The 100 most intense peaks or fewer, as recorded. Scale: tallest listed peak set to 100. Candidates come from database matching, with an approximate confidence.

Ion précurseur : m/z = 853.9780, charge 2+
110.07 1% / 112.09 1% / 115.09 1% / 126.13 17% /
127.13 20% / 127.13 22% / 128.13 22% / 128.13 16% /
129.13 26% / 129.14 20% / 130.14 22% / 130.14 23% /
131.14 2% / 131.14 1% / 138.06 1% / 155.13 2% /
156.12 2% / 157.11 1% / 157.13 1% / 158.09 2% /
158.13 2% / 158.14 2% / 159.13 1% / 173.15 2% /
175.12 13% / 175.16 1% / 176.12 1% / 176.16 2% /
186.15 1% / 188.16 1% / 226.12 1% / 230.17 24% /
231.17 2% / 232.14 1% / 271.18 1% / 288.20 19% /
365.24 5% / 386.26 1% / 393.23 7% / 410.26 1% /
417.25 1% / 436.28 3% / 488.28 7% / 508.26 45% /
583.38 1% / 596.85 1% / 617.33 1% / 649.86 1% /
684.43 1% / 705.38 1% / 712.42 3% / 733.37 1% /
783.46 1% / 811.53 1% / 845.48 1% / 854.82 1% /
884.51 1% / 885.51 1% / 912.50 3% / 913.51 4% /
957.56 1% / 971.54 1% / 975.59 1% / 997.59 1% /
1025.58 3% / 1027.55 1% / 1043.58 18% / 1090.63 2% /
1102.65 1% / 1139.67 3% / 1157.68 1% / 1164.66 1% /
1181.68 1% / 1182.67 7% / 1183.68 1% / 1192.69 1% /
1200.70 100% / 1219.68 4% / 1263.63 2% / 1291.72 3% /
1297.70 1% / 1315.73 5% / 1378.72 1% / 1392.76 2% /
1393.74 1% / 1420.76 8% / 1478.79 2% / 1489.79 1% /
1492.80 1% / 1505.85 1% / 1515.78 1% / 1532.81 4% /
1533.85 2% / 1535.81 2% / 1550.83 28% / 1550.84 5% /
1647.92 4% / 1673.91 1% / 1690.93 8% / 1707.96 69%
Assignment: (+229.16)-YDPQK(+229.16)EAELR (0.99)
Mods: a TMT 6/10/11-plex tag on the N-terminus and a TMT 6/10/11-plex tag on K5
Elemental formula: C70[13C]8H125N17[15N]2O23
Matched intensity: 53%
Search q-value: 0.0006
Species: Homo sapiens
Observed mass: 1705.941 Da
Matched peaks:
imm. R-NH3 112.09
reporter ion 126.13
reporter ion 127.13
reporter ion 127.13
reporter ion 128.13
reporter ion 128.13
reporter ion 129.13
reporter ion 129.14
reporter ion 130.14
reporter ion 130.14
reporter ion 131.14
reporter ion 131.14
y1-H2O 157.11
y1-NH3 158.09
y1 175.12
y1 13C 176.12
tag ion 230.17
tag ion 13C 231.17
y2-NH3 271.18
y2 288.20
a1 365.24
b1 393.23
y3 417.25
y4 488.28
b2 508.26
int PQK(+229.16) 583.38
y5 617.33
a4 705.38
int PQK(+229.16)E 712.42
b4 733.37
int PQK(+229.16)EA 783.46
int PQK(+229.16)EAE 912.50
y6-NH3 957.56
b5 1090.63
y7 1102.65
y8-H2O 1181.68
y8-NH3 1182.67
y8-NH3 13C 1183.68
b6 1219.68
y9-NH3 1297.70

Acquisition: Biological source: Homo sapiens. Recorded for this sample: strain: iPSC line with NKX2-1 GFP and SFTPC tdTomato reporters; material: iPSC-derived alveolar epithelial type 2 cells; genotype: doxycycline-inducible KRAS G12D in AAVS1; extract: whole proteome; tmt mix: doxycycline vs vehicle. Enzyme: trypsin. Instrument: Q Exactive HF-X. Note that fragments of known charge are reported as if singly charged.